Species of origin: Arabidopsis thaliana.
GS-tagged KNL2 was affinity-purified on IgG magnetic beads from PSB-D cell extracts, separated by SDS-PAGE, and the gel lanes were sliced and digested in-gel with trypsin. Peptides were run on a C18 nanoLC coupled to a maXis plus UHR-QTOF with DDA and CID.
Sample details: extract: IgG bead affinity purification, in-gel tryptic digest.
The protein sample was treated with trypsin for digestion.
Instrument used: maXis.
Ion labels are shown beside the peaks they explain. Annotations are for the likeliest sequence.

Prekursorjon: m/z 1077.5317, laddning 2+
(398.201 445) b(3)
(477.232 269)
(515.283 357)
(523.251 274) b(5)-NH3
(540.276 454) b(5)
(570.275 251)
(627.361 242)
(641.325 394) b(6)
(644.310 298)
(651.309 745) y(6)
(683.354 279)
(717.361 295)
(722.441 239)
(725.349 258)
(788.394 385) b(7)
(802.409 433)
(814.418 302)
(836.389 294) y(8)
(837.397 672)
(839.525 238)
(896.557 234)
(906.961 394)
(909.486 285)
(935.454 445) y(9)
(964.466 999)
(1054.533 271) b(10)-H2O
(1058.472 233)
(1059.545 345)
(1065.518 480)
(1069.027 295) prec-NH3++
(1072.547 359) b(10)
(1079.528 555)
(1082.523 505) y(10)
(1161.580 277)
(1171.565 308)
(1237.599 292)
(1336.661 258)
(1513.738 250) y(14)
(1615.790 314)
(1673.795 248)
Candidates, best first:
1. (ac)-QNLAATFVNAFVNAGFGQDK	uncertain, 40%
Neutral mass: 2153.049 Da